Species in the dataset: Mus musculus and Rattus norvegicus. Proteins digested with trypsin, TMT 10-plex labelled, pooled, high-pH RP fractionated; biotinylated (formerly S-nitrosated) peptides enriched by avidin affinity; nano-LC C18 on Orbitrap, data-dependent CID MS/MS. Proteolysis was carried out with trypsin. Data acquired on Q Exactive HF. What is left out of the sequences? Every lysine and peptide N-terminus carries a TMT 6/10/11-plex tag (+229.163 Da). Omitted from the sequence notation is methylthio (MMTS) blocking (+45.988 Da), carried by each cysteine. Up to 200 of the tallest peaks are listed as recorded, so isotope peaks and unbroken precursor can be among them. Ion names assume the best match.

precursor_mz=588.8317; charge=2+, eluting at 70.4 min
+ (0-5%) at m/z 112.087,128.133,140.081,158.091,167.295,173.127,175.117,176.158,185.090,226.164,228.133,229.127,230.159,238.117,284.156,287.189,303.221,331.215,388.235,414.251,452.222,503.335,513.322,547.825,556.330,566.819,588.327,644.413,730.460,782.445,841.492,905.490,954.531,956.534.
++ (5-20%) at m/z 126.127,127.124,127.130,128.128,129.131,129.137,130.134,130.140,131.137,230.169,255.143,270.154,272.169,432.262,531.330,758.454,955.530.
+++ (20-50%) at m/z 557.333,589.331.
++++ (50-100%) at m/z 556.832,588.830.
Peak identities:
y1 +R	175.117
y2 +P	272.169
b1 +T	331.215
b2 +T	432.262
b3 +V	531.330
b4 +I	644.413
b5 +N	758.454
b6 +M[Oxidation]	905.490
y1-17	158.091
y2-17	255.143
y7-64	782.445
b2-18	414.251
b3-18	513.322
b6-64	841.492
a1	303.221
a3	503.335
a5	730.460
precursor-64^2	556.832
precursor^2	588.830
imm R-17	112.087
tag ion	230.169
tag reporter	126.127
tag reporter	127.124
tag reporter	127.130
tag reporter	128.128
tag reporter	128.133
tag reporter	129.131
tag reporter	129.137
tag reporter	130.134
tag reporter	130.140
tag reporter	131.137
precursor-64^2 isotope	557.333
precursor^2 isotope	589.331
Putative peptide: TTVINM[Oxidation]PR
Confidence in the match: 99%
Formula: C47[13C]4H90N13[15N]O15S | Calculated monoisotopic mass: 1175.6535 Da | Precursor error: -4.0 ppm | Matched intensity: 90% | Bonds covered: 7 of 7